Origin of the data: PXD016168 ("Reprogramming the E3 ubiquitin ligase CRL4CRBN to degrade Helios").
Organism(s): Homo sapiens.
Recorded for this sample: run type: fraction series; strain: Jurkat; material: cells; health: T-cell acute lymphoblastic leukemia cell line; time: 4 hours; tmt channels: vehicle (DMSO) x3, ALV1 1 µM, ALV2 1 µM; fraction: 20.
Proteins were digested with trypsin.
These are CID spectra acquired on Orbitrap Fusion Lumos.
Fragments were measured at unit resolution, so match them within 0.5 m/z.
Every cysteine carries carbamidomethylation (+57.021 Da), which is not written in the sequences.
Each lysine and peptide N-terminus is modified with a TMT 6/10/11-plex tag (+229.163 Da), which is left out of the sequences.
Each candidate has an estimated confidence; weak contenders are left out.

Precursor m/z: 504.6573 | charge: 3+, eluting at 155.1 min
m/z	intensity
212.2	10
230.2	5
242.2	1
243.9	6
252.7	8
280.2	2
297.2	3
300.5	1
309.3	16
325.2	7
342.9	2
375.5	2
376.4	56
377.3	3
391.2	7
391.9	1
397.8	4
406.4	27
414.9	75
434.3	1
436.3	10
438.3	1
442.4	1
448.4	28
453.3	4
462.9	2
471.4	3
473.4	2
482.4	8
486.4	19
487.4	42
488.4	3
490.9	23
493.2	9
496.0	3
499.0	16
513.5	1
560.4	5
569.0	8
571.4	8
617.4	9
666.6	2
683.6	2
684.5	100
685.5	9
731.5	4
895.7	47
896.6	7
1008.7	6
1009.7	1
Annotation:
y_1 376.4
y_2^2+ 252.7
y_3 617.4
y_3^2+ 309.3
y_4 731.5
y_5^2+ 414.9
y_6^2+ 471.4
b_2 442.4
b_3 571.4
b_4 684.5
b_6 895.7
b_6^2+ 448.4
b_7 1008.7
b_8^2+ 569.0
y_2-H2O 486.4
y_2-NH3 487.4
b_4-H2O 666.6
b_7-H2O^2+ 496.0
p-H2O^3+ 499.0
y_1 isotope 377.3
y_2-NH3 isotope 488.4
b_4 isotope 685.5
b_6 isotope 896.6
b_7 isotope 1009.7
Best hit: VIELPNIQK
Conf.: firm
Elemental formula: C64[13C]8H124N14[15N]2O18
Calculated mass: 1510.9489 Da
Mass error: +0.8 ppm
Share of listed intensity explained: 76%
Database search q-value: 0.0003
Protein: Ubiquitin carboxyl-terminal hydrolase 11 (USP11, P51784)
Organism: Homo sapiens
Precursor neutral mass: 1510.950 Da